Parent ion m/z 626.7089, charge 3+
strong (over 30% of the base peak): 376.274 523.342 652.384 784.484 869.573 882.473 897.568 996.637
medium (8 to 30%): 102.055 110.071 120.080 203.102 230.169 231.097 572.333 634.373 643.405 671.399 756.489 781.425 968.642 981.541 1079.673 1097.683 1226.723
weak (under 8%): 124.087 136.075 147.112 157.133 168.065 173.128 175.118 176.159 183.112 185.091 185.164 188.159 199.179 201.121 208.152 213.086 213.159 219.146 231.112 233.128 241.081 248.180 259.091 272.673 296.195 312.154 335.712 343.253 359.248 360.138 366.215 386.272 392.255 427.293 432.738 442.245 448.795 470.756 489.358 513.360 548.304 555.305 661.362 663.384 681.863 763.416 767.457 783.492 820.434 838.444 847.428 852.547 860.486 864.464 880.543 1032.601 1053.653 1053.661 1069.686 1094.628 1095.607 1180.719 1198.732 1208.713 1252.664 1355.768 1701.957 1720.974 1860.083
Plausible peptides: {"(+229.16)-RGEVLLVTEEFK(+229.16)": "99%"}
Modifications: a TMT 6/10/11-plex tag on the N-terminus and a TMT 6/10/11-plex tag on K12; Elemental formula: C80[13C]8H146N18[15N]2O24; Source protein: Uncharacterized protein (NEMVEDRAFT_v1g168046, A7S9L2); Measured neutral mass: 1877.105 Da; Order not shown by the fragments: G2-E3
Fragment annotation: b6 = 897.568, b5 = 784.484, y2 = 523.342, y1 = 376.274, y5 = 882.473, b7 = 996.637, y3 = 652.384, a6 = 869.573, a5 = 756.489, intact tag = 230.169, y4 = 781.425, b3 = 572.333, b4 = 671.399, imm F = 120.080, a7 = 968.642, b8-18 = 1079.673, int(TE) = 231.097, y6 = 981.541, b8 = 1097.683, int(TE-28) = 203.102, b9 = 1226.723, imm E = 102.055, a4 = 643.405, y3-18 = 634.373, b5-17 = 767.457, b9-18 = 1208.713, y4-18 = 763.416, b10 = 1355.768, int(VL-28) = 185.164, int(VT) = 201.121, b6-17 = 880.543, int(TE-18) = 213.086, int(TEE) = 360.138, a9 = 1198.732, int(VT-28) = 173.128, y7 = 1094.628, b3-17 = 555.305, y5-18 = 864.464, a8 = 1069.686, b1 = 386.272, int(VT-18) = 183.112, int(EE) = 259.091, int(EE-18) = 241.081, int(VL) = 213.159, int(LLVT) = 427.293, y1-17 = 359.248, y5-18^2 = 432.738

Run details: Species sampled: Nematostella vectensis. Experimental condition: material: decellularized mesoglea (extracellular matrix). Proteolytic enzyme: trypsin. Analysis was carried out on Q Exactive.